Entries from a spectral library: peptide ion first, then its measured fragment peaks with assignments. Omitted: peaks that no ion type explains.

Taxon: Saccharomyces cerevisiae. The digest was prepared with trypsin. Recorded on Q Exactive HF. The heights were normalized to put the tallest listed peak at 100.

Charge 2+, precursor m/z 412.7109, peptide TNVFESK
60.045 11 immonium S
72.081 46 immonium V
74.060 100 a1
84.045 26 immonium E-H2O
84.081 47 immonium K-NH3
87.055 9 immonium N
102.055 8 immonium E
120.081 20 immonium F
129.102 50 y1-H2O
130.086 20 y1-NH3
147.113 29 y1
186.123 8 int NV-CO
188.103 6 a2
198.087 6 b2-H2O
199.071 12 b2-NH3
214.118 5 int NV
216.098 44 b2
216.133 12 y2-H2O
219.149 8 int VF-CO
234.144 57 y2
247.144 10 int VF
249.122 5 int FE-CO
277.117 7 int FE
345.177 28 y3-H2O
363.185 14 y3
510.255 21 y4
609.323 8 y5
Conf.: high, 99%

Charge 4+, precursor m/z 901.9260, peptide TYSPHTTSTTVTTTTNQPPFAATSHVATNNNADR
265.117 7 b2
316.164 4 int PFA
342.179 3 int PPF
405.199 3 int TTTT
413.218 5 int PPFA
524.249 3 int PHTTS
530.239 6 b10-H2O++
586.255 4 b5
589.272 5 y5
594.953 6 y17+++
639.305 3 b12++
680.820 4 b13-H2O++
685.819 3 y13++
687.307 4 b6
703.310 6 y6
721.342 4 y14++
794.872 3 y15++
795.367 5 y15++ isotope
804.356 11 y7
834.889 3 y16-NH3++
843.401 18 y16++
857.378 4 b8-H2O
875.393 32 b8
882.920 7 y17-H2O++
883.417 11 y17-NH3++
891.927 100 y17++
946.948 5 y18-H2O++
947.445 14 y18-NH3++
958.423 5 b9-H2O
974.463 15 y9
1059.471 13 b10-H2O
1063.501 3 y20++
1077.479 8 b10
1111.521 11 y10
1158.538 11 b11-H2O
1176.547 10 b11
1198.553 13 y11
1259.581 5 b12-H2O
1277.597 5 b12
1299.599 13 y12
1370.634 11 y13
1441.675 7 y14
1588.750 4 y15
1685.795 10 y16
1782.844 8 y17
Conf.: high, 99%